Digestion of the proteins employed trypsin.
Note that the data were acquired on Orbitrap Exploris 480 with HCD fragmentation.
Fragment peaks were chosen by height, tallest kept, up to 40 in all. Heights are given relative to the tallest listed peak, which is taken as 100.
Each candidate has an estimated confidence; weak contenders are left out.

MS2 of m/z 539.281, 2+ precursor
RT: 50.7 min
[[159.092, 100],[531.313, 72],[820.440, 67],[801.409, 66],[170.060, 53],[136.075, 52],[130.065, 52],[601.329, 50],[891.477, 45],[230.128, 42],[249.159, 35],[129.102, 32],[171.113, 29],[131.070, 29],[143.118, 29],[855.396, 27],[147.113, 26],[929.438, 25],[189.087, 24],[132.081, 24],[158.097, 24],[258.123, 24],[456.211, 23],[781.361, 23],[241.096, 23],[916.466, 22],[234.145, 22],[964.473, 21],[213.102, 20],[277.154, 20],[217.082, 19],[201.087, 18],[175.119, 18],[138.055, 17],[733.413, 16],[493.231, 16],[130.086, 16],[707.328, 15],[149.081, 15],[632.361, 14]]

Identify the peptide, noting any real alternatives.
- WASTTPSLSK (0.99)

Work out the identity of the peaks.
129.102 y1-H2O; 130.086 y1-NH3; 147.113 y1; 159.092 immonium W; 230.128 a2; 234.145 y2; 258.123 b2; 531.313 y5; 632.361 y6; 733.413 y7; 820.440 y8; 891.477 y9